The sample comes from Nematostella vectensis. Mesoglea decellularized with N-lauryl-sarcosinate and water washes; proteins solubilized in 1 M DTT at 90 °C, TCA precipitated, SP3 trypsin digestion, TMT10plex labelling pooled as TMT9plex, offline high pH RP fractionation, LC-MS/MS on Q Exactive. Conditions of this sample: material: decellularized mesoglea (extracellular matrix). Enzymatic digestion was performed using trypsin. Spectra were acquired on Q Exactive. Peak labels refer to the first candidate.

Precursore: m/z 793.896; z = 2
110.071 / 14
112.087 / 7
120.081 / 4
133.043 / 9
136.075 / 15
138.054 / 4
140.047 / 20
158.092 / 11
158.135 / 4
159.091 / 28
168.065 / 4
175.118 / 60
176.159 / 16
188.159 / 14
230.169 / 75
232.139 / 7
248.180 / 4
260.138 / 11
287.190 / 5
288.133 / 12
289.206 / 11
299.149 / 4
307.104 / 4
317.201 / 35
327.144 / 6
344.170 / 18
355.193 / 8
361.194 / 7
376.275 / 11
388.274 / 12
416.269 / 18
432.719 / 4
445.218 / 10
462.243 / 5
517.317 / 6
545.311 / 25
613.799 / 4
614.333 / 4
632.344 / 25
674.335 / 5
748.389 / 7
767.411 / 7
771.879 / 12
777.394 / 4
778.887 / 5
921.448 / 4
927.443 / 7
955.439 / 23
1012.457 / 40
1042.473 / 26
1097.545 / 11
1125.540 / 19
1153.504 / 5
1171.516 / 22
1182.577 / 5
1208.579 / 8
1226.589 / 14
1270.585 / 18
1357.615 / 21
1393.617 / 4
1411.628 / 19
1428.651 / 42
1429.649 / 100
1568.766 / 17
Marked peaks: 175.118: y1 +R, 361.194: y2 +W, 462.243: y3 +T, 1042.473: y8, 1171.516: y9 +E, 1270.585: y10 +V, 317.201: b1 +[TMT6plex]-S, 416.269: b2 +V, 545.311: b3 +E, 632.344: b4 +S, 955.439: b6 +YC[Carbamidomethyl], 1012.457: b7 +G, 1125.540: b8 +I, 1226.589: b9 +T, 158.092: y1-NH3, 344.170: y2-NH3, 445.218: y3-NH3, 1153.504: y9-H2O, 614.333: b4-H2O, 777.394: b5-H2O, 1208.579: b9-H2O, 289.206: a1, 388.274: a2, 517.317: a3, 927.443: a6, 1097.545: a8, 260.138: internal TW-CO, 288.133: internal TW, 112.087: Imm-R-NH3, 133.043: Imm-C(cam), 136.075: Imm-Y, 159.091: Imm-W, 230.169: tag ion
First choice: [TMT6plex]-SVESYC[Carbamidomethyl]GITWR
Confidence: secure
Competing matches: none close
Mods: a TMT 6/10/11-plex tag on the N-terminus and carbamidomethylation on C6
Elemental formula: C67[13C]4H108N17[15N]O21S
Intensity explained: 61%
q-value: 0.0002
Protein match: Uncharacterized protein (NEMVEDRAFT_v1g240580, A7RTJ6)
Location: 110-120
Protein's organism: Nematostella vectensis
Neutral mass: 1585.777 Da